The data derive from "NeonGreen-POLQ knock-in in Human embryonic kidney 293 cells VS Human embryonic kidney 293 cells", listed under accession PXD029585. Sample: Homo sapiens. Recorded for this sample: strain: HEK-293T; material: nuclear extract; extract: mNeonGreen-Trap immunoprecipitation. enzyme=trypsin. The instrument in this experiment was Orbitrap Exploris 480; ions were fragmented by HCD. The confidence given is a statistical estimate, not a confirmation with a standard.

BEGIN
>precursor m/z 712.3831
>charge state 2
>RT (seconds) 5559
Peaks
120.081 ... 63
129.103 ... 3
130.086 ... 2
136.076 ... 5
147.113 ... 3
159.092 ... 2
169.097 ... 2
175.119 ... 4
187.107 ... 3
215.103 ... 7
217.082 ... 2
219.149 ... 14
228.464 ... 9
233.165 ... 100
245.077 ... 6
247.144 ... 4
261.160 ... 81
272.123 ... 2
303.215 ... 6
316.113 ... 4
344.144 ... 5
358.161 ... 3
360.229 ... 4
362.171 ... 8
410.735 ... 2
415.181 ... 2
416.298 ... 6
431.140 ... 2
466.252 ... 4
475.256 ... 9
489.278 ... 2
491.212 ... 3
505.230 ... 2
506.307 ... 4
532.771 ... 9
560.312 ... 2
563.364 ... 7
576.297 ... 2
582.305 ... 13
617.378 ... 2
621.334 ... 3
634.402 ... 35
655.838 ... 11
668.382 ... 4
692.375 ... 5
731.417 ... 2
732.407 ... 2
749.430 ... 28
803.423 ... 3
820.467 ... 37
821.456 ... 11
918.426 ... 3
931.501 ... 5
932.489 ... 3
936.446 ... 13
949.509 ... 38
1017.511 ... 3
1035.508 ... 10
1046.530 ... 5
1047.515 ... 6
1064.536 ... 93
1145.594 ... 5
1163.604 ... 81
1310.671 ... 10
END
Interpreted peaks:
m/z 147.11: y1
m/z 303.22: y2
m/z 416.30: y3
m/z 563.36: y4
m/z 634.40: y5
m/z 749.43: y6
m/z 820.47: y7
m/z 410.74: y7²⁺
m/z 949.51: y8
m/z 1064.54: y9
m/z 532.77: y9²⁺
m/z 1163.60: y10
m/z 582.31: y10²⁺
m/z 1310.67: y11
m/z 655.84: y11²⁺
m/z 261.16: b2
m/z 360.23: b3
m/z 475.26: b4
m/z 129.10: y1-H2O
m/z 130.09: y1-NH3
m/z 617.38: y5-NH3
m/z 731.42: y6-H2O
m/z 732.41: y6-NH3
m/z 931.50: y8-H2O
m/z 932.49: y8-NH3
m/z 466.25: y8-H2O²⁺
m/z 1046.53: y9-H2O
m/z 1047.52: y9-NH3
m/z 1145.59: y10-H2O
m/z 233.17: a2
m/z 187.11: int(VD-CO)
m/z 215.10: int(VD)
m/z 217.08: int(DE-CO)
m/z 219.15: int(FV-CO)
m/z 245.08: int(DE)
m/z 247.14: int(FV)
m/z 316.11: int(DEA)
m/z 344.14: int(VDE)
m/z 362.17: int(FVD)
m/z 415.18: int(VDEA)
m/z 431.14: int(DEAD)
m/z 491.21: int(FVDE)
m/z 120.08: F immonium
Peptide matches:
1) LFVDEADAFLRK | high, 99%
Modified residues: none; Formula: C66H102N16O19; Theoretical neutral mass: 1422.7507 Da; Error: +0.7 ppm; Cleavages seen: 11 of 11; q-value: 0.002; Observed mass: 1422.752 Da; Specificity: one end was not made by the enzyme